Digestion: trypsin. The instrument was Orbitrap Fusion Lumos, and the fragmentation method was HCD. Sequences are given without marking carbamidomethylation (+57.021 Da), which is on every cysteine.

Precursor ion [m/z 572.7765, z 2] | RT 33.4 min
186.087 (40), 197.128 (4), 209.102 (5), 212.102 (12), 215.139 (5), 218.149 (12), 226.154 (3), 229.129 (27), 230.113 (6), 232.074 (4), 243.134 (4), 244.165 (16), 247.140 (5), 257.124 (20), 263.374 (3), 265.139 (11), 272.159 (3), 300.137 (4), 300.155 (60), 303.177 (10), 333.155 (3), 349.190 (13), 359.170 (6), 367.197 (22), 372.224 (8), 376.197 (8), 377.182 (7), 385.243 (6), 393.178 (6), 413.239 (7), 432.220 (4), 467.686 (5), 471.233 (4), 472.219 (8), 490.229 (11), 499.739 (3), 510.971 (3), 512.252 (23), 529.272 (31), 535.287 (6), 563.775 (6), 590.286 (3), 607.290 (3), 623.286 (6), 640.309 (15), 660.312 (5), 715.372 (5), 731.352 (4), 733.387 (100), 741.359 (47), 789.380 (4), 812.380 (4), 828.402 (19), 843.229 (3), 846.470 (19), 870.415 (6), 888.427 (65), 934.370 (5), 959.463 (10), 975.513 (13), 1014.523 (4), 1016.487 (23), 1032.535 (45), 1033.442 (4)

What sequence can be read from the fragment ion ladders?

The precursor at m/z 572.7765, charge 2+, has a neutral mass of 1143.538 Da.

For the y series, read from the C-terminus and start from water plus a proton (19.018):
y2 218.149: +199.131 = a gap (could be A + K, in either order)
y3 349.190: +131.041 = M
y4 512.252: +163.062 = Y
y5 640.309: +128.057 = Q
y6 741.359: +101.050 = T
y7 888.427: +147.068 = F
y8 959.463: +71.036 = A
y9 1016.487: +57.024 = G
Between the last y ion and the whole peptide (MH+): 128.06 = a gap (could be Q, or A + G, in either order)

The b ions, taken from the N-terminus, build up from a proton (1.007):
b(n) 186.087: +185.080 = a gap (could be A + N, or G + Q, in either order)
b(n) 257.124: +71.037 = A

What the steps support is [128.06]GAFTQYM[199.131]; they leave the rest open.

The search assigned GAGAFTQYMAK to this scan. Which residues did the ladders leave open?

Gap 128.06 -> GA (128.059)
Gap 199.131 -> AK (199.132)
The peptide's calculated mass is 1143.538 Da.

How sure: firm, 99%
Assignments:
- y7, 888.427
- y6, 741.359
- b3, 186.087
- a4, 229.129
- y4, 512.252
- y9, 1016.487
- b4, 257.124
- y5, 640.309
- y3, 349.190
- y2, 218.149
- y8, 959.463
- int(FTQ), 377.182
- int(FTQ-H2O), 359.170
- y5-NH3, 623.286
- y7-H2O, 870.415
- prec-H2O++, 563.775
- int(TQY), 393.178
- y8-H2O++, 471.233
- y9-H2O++, 499.739
Further peaks fit a co-eluting peptide: IGELPTYGAPK (2+, m/z 573.31): y2 244.165, b3 300.155, y4 372.224, b4 413.239, y5 535.287, y7 733.387, y8 846.470, y9 975.513, y10 1032.535